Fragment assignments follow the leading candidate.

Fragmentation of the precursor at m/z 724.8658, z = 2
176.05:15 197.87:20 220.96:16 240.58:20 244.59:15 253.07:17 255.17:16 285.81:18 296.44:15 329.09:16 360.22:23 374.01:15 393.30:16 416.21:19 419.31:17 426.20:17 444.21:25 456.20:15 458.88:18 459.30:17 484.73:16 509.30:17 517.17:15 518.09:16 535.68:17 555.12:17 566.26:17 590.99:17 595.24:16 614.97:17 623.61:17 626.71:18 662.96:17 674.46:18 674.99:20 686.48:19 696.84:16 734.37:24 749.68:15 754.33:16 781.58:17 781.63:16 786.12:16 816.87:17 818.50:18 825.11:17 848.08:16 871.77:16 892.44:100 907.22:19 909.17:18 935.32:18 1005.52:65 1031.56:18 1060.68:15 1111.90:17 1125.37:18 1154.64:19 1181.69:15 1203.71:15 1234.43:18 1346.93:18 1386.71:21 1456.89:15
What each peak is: y4 360.22 | y8 734.37 | y10 +GT 892.44 | y11 +L 1005.52 | b5 444.21 | b5-H2O 426.20 | a5 416.21
Candidate peptides: {"SEGGLLGTSASEAAAK": 0.90}
Modifications: none; Molecular formula: C59H101N17O25; Backbone bonds with an ion: 4 of 15; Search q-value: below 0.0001; From protein: Uncharacterized protein (CHLRE_16g685277v5, A8JA80); Organism: Chlamydomonas reinhardtii; Precursor neutral mass: 1447.717 Da; Residues whose order the peaks leave open: S1-L5, G7-T8, S9-E12, A13-K16

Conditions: The specimen is from Chlamydomonas reinhardtii. Recorded for this sample: material: soluble secretome of mating gametes; extract: SDS-PAGE gel slice, tryptic digest. Digestion: trypsin. The data come from Orbitrap Fusion.